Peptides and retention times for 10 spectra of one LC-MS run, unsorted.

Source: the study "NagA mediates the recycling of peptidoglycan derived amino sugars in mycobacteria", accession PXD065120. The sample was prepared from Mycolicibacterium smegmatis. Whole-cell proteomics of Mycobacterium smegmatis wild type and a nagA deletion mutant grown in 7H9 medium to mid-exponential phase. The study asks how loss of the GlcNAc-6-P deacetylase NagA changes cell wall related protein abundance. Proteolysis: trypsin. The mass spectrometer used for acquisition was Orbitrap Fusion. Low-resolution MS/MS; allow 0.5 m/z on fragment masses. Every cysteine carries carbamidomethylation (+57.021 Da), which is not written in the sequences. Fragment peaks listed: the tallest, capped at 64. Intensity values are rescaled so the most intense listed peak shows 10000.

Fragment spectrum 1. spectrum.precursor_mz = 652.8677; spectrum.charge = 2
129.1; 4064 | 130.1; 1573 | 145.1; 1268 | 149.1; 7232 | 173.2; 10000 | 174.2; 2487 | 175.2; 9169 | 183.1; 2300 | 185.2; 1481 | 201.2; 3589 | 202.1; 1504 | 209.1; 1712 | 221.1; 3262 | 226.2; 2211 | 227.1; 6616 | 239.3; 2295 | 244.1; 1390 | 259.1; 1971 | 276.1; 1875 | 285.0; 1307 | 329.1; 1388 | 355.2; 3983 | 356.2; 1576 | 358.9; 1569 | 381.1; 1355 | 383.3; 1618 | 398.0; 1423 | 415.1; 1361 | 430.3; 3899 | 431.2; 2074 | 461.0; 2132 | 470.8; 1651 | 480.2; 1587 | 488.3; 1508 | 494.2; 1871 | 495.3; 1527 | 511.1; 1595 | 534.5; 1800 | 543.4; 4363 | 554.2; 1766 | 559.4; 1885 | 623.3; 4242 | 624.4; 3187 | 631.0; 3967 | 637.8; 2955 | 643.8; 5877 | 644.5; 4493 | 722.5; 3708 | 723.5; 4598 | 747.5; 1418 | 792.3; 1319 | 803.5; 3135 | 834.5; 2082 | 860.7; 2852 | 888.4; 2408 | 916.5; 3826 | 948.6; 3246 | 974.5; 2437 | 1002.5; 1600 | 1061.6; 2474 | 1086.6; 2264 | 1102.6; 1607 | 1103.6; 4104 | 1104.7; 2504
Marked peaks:
y1	175.2
y2	276.1
y5	559.4
y7	747.5
y8	834.5
y9	948.6
y10	1061.6
b2	244.1
b8	803.5
b9	916.5
y2-NH3	259.1
b2-H2O	226.2
b2-NH3	227.1
parent-H2O²⁺	643.8
Best hit: SRINSSTGIITR, confident, 99%
Eluted at 26.2 min

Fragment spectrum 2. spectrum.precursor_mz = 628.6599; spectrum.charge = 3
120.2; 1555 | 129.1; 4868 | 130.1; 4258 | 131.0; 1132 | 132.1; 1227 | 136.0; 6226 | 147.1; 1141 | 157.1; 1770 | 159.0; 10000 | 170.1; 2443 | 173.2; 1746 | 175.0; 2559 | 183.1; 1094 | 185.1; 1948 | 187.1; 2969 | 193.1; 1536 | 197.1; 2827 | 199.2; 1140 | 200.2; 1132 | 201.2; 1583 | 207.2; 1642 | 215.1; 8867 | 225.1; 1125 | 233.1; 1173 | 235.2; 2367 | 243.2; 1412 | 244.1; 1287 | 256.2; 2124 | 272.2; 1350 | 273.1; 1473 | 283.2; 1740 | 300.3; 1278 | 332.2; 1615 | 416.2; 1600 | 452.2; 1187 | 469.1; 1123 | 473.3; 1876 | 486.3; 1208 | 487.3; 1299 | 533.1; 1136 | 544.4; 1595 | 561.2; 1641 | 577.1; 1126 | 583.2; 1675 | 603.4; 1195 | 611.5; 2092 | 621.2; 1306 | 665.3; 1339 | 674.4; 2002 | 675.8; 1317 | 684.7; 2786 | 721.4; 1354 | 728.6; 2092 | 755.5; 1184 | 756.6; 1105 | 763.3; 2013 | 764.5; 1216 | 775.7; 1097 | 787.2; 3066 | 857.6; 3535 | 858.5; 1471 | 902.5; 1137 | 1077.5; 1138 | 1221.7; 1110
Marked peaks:
y1	147.1
y3	332.2
y9	857.6
y11	1077.5
y12²⁺	583.2
y13	1221.7
y15²⁺	728.6
y15³⁺	486.3
b2	243.2
y1-H2O	129.1
b2-H2O	225.1
a2	215.1
y13²⁺ or y6-H2O	611.5
F immonium	120.2
Y immonium	136.0
W immonium	159.0
y9 iso1	858.5
Best hit: EIWSFGSGYGGNALLGKK, confident, 99%
Eluted at 76.2 min

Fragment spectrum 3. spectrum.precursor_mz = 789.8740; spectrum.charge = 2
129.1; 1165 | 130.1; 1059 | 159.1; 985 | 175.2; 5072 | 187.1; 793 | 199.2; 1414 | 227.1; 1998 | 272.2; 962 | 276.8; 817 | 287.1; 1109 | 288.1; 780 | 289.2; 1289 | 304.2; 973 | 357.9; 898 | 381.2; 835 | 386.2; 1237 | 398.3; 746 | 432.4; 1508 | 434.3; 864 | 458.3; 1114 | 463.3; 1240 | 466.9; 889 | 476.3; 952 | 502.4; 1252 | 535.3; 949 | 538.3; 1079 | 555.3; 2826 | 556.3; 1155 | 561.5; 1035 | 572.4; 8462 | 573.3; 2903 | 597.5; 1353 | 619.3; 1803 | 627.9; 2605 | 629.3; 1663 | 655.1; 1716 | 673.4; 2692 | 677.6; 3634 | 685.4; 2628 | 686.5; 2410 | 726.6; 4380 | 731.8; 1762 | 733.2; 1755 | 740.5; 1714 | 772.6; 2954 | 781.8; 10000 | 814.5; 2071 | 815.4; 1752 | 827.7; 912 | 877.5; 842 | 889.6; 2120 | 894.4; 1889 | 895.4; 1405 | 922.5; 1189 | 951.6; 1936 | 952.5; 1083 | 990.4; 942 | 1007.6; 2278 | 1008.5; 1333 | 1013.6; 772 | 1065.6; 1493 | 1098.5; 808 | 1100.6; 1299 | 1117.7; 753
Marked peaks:
y2	289.2
y4	572.4
y5	685.4
y6	814.5
y7	951.6
y7²⁺	476.3
y8	1065.6
y9²⁺	597.5
y10²⁺	655.1
y12²⁺	740.5
b4	386.2
b8	894.4
b9	1007.6
y2-NH3	272.2
y3-NH3	458.3
b9-NH3	990.4
a2	129.1
parent-NH3²⁺	781.8
W immonium	159.1
y4 iso1	573.3
y7 iso1	952.5
b9 iso1	1008.5
Best hit: VGNDQNHELPWRN, confident, 99%
Eluted at 34.1 min

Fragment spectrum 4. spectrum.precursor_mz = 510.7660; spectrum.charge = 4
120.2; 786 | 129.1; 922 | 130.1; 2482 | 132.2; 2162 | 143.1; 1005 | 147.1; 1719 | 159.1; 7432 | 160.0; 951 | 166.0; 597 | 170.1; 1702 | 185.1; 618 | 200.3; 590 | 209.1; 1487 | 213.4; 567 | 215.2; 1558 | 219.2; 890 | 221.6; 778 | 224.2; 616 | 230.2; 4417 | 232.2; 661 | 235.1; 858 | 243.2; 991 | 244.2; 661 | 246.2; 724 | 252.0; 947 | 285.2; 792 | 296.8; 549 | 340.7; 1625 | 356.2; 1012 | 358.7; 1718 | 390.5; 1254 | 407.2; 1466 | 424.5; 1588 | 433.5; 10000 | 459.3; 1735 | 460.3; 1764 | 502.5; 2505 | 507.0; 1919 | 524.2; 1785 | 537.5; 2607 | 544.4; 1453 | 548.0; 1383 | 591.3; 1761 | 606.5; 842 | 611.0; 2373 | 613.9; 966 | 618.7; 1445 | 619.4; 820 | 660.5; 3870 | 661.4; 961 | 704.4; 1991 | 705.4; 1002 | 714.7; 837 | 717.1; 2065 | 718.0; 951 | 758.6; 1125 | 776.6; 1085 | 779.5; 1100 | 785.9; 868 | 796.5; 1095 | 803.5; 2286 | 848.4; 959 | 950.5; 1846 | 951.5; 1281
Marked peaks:
y2²⁺	166.0
y3	459.3
y3²⁺	230.2
y5²⁺	356.2
y7²⁺	433.5
y9²⁺	537.5
y9³⁺	358.7
y10²⁺	611.0
y11²⁺	660.5
y12²⁺	717.1
y13³⁺	524.2
y7-NH3	848.4
b5-NH3	591.3
b6-NH3	704.4
F immonium	120.2
W immonium	159.1
b6-NH3 iso1	705.4
Best hit: WGLNHLVFHAPGHDQRR, confident, 99%
Eluted at 41.6 min

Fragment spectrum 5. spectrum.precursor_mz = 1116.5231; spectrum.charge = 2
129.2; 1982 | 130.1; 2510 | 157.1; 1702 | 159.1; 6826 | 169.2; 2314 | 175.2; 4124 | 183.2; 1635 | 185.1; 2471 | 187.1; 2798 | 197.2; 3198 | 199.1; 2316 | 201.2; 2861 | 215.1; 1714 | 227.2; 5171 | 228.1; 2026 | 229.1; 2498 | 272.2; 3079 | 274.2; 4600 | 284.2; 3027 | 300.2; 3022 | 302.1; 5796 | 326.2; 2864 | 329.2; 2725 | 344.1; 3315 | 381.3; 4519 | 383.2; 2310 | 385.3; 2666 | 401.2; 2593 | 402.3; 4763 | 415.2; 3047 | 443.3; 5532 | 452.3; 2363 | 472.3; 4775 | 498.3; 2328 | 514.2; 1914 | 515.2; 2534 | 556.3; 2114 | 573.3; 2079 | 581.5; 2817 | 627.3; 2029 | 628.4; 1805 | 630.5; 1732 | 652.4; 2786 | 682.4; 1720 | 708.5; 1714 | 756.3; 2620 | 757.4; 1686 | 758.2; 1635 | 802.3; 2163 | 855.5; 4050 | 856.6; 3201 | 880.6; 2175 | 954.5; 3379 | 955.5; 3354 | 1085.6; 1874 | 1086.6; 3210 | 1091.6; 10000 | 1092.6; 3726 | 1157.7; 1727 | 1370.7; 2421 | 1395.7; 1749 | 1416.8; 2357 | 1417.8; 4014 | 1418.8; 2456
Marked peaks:
y1	175.2
y3	329.2
y5	443.3
y6	556.3
y7	627.3
y8	756.3
y9	855.5
y10	954.5
y11	1085.6
y14	1416.8
b2	302.1
b3	401.2
b5	573.3
y1-H2O	157.1
y2-NH3	215.1
b2-H2O	284.2
b3-H2O	383.2
b4-H2O	498.3
a2	274.2
W immonium	159.1
Best hit: DWVDGENPYAMVVEALGGPGR, confident, 99%
Eluted at 110.6 min

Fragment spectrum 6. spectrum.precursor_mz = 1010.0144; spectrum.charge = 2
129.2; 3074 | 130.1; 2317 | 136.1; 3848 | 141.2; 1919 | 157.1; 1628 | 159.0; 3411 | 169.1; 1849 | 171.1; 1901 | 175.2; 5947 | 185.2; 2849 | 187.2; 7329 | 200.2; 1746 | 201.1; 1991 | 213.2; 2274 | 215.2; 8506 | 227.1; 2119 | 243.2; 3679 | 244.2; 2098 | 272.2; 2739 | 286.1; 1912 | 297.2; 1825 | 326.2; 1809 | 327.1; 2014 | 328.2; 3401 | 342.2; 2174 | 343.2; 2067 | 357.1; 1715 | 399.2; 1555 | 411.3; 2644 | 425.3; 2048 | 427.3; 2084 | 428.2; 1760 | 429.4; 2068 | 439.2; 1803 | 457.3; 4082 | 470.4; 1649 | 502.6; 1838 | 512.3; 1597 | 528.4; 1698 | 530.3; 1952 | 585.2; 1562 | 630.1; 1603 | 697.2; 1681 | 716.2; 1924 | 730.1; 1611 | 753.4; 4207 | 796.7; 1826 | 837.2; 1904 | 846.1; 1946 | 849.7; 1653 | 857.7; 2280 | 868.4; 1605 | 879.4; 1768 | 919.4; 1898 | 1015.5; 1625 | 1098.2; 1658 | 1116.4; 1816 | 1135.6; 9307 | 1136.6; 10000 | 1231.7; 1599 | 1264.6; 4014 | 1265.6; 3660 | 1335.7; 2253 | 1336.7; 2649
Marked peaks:
y1	175.2
y6	753.4
y7	868.4
y10	1135.6
y11	1264.6
y12	1335.7
b2	215.2
b3	328.2
b4	457.3
y1-H2O	157.1
b4-H2O	439.2
a2	187.2
a4	429.4
a5	528.4
Y immonium	136.1
y11 iso1	1265.6
Best hit: TLLEVGAAEPAVDYVNAMR, confident, 99%
Eluted at 94.9 min

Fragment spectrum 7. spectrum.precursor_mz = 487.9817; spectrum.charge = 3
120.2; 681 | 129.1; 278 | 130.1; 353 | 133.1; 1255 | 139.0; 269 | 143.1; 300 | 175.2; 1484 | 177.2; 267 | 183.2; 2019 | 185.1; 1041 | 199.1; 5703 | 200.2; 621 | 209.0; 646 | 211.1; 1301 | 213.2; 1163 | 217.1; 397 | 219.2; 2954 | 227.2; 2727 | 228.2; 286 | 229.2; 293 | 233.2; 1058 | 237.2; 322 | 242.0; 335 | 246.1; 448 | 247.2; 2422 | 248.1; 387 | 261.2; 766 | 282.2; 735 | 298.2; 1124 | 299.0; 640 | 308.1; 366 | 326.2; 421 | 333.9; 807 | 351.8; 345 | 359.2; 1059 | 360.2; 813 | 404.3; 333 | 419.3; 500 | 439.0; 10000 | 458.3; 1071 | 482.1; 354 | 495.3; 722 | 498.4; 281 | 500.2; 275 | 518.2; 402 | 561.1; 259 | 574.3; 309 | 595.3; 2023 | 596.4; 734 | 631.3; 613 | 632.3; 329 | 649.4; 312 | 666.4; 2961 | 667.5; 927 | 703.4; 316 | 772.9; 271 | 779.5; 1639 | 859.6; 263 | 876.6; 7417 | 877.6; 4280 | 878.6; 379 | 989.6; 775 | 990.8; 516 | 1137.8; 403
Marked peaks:
y1	175.2
y2	246.1
y3	359.2
y4	458.3
y5	595.3
y6	666.4
y6²⁺	333.9
y7	779.5
y8	876.6
y8²⁺	439.0
y9	989.6
y9²⁺	495.3
b2	227.2
b3	326.2
y2-NH3	229.2
a2	199.1
y5²⁺ or a3	298.2
F immonium	120.2
y5 iso1	596.4
y6 iso1	667.5
y8 iso1	877.6
y9 iso1	990.8
Best hit: ILVFLPLAHVLAR, confident, 99%
Eluted at 100.0 min

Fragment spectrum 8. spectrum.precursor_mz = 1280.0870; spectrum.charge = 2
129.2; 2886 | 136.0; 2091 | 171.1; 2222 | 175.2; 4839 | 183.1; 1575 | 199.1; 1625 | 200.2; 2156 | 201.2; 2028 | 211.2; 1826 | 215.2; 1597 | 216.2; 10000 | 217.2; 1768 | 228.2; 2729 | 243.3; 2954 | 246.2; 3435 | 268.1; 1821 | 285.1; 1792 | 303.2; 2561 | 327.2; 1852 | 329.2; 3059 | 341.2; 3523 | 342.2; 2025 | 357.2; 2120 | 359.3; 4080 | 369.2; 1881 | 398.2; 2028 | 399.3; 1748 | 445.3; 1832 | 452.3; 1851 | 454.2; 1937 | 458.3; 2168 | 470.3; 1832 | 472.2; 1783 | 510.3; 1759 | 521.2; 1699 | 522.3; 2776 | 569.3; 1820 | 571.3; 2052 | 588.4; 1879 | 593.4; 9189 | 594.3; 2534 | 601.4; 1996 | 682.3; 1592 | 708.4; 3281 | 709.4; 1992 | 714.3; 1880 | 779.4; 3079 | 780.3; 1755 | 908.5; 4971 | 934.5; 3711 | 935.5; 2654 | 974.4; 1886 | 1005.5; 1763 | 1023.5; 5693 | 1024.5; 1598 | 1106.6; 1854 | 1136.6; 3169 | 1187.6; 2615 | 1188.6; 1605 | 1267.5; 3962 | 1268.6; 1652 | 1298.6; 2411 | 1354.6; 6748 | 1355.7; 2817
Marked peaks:
y1	175.2
y2	246.2
y3	359.3
y4	522.3
y5	593.4
y6	708.4
y7	779.4
y8	908.5
y9	1023.5
y10	1136.6
y11	1267.5
y12	1354.6
b2	216.2
b3	329.2
b4	458.3
y2-H2O	228.2
y3-H2O	341.2
y9-H2O	1005.5
b2-NH3	199.1
b11-H2O	1187.6
a6	601.4
Y immonium	136.0
y5 iso1	594.3
y7 iso1	780.3
y9 iso1	1024.5
b11-H2O iso1	1188.6
y11 iso1	1268.6
y12 iso1	1355.7
Best hit: TNIENGDANYLSMLDEADAYIAR, confident, 99%
Eluted at 104.9 min

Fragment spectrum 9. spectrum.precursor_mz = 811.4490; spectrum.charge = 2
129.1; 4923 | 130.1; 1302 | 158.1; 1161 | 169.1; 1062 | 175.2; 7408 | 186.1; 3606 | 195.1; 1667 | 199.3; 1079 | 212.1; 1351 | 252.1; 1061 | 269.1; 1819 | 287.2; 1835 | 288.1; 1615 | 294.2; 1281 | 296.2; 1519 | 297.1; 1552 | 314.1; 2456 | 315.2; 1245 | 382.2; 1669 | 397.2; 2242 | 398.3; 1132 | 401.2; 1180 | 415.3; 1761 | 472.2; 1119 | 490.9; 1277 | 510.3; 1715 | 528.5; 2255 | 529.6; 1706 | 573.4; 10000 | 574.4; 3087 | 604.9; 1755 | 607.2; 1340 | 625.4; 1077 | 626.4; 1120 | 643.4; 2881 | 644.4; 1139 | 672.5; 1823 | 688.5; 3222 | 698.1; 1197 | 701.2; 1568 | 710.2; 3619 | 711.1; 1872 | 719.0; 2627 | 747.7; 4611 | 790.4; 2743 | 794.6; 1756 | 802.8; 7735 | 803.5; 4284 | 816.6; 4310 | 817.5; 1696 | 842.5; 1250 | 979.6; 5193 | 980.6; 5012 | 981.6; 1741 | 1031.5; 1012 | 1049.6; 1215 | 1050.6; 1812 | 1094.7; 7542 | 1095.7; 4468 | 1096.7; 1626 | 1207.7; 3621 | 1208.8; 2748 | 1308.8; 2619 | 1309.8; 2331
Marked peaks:
y1	175.2
y3	401.2
y5	573.4
y6	688.5
y7	816.6
y8	979.6
y9	1094.7
y10	1207.7
y11	1308.8
y12²⁺	719.0
y13²⁺	747.7
b2	186.1
b3	314.1
b4	415.3
b6	643.4
b9	1049.6
b2-NH3	169.1
b3-H2O	296.2
b4-H2O	397.2
b5-H2O	510.3
b6-H2O	625.4
b6-NH3	626.4
a2 or y1-NH3	158.1
parent-H2O²⁺	802.8
y5 iso1	574.4
b6 iso1	644.4
y7 iso1	817.5
y9 iso1	1095.7
y10 iso1	1208.8
y11 iso1	1309.8
Best hit: KGQTIDYKDTALLR, confident, 99%
Eluted at 35.0 min

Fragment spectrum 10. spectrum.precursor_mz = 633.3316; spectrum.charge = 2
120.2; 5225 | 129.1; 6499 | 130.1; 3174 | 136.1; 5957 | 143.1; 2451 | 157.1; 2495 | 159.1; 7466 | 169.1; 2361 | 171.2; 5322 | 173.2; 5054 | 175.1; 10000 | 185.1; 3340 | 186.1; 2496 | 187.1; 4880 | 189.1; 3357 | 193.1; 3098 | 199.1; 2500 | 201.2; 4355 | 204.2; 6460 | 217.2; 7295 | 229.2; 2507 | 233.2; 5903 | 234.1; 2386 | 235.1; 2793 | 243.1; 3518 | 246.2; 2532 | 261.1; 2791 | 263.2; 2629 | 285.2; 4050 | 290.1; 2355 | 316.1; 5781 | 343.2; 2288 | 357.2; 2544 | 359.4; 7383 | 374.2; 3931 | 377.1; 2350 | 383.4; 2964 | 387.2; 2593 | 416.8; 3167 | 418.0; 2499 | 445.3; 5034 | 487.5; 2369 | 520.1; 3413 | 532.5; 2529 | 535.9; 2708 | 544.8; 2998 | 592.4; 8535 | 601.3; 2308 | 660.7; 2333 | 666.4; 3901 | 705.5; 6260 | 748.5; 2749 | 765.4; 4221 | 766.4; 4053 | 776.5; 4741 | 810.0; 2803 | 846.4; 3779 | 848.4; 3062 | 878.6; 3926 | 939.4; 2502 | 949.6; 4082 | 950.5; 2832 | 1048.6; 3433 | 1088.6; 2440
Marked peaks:
y2	204.2
y4	374.2
y5	445.3
y6	592.4
y7	705.5
y8	776.5
b2	171.2
b4	343.2
b10	949.6
y4-NH3	357.2
a2	143.1
F immonium	120.2
b10 iso1	950.5
Best hit: IGGDM[Oxidation]ALFAGLGK, confident, 99%
Eluted at 70.4 min